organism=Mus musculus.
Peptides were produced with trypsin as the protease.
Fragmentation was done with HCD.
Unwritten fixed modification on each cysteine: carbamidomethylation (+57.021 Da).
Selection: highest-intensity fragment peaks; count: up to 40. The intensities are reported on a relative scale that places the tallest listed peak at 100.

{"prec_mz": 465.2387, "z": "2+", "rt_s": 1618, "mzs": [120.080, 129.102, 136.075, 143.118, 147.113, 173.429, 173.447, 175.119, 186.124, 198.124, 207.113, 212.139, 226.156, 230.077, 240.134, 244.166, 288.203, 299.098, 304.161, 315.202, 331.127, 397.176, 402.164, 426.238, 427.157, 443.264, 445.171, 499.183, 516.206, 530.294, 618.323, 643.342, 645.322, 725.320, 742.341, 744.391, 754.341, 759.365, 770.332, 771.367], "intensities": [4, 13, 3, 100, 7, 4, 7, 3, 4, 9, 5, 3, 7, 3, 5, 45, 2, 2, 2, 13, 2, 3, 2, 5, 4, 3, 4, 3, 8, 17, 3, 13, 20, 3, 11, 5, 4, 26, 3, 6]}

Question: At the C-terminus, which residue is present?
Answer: That is lysine (K).

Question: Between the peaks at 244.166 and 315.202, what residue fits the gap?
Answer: With a residue mass of 71.037, alanine (A) matches the gap of 71.036.

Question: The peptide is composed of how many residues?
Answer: 9 residues in total.

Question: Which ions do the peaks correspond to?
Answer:
mz,ion
129.10,y1-H2O
147.11,y1
226.16,y2-H2O
244.17,y2
315.20,y3
331.13,int. NES
402.16,int. NESA
645.32,y6

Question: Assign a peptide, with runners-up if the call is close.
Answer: NLGNESAPK (very strong)

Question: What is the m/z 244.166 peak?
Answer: The peak at m/z 244.166 is y2: the last 2 residues (PK), charge 1+.

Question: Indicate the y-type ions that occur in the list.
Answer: y1, y2, y3 and y6.

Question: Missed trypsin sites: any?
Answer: None were missed.